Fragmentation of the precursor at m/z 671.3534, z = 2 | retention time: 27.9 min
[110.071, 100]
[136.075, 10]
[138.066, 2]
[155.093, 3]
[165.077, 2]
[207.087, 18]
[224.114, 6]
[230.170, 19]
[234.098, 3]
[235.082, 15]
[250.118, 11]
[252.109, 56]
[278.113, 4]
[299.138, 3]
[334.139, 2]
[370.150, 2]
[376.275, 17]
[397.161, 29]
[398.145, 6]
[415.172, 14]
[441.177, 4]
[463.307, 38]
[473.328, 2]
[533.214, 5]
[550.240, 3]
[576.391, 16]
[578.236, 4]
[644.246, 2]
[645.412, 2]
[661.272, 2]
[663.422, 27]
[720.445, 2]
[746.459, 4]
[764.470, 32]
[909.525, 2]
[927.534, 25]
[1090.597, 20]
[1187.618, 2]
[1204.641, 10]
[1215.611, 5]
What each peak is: 376.275: y1 +K[+229.1629]; 463.307: y2 +S; 576.391: y3 +I; 663.422: y4 +S; 764.470: y5 +T; 927.534: y6 +Y; 1090.597: y7 +Y; 1204.641: y8 +N; 252.109: b2 +HN; 415.172: b3 +Y; 578.236: b4 +Y; 645.412: y4-H2O; 746.459: y5-H2O; 909.525: y6-H2O; 1187.618: y8-NH3; 234.098: b2-H2O; 235.082: b2-NH3; 397.161: b3-H2O; 398.145: b3-NH3; 661.272: b5-H2O; 224.114: a2; 550.240: a4; 250.118: NY-CO internal; 278.113: NY internal; 441.177: NYY internal; 110.071: imm(H); 136.075: imm(Y); 230.170: whole tag
Suggested sequence: HNYYTSISK[+229.1629]
Match confidence: 99%
Lower-ranked matches: n/a
Modifications: a TMT 6/10/11-plex tag on K9
Chemical formula: C58[13C]4H93N14[15N]O18
Calculated monoisotopic mass: 1340.6928 Da
Share of listed intensity explained: 91%
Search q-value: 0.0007
Organism: Mus musculus

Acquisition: The sample analysed here came from Mus musculus. Sample details: strain: C57BL/6N; sex: male and female mixed in TMT set. Cleavage enzyme: trypsin. Run on Orbitrap Exploris 240, fragmented with HCD.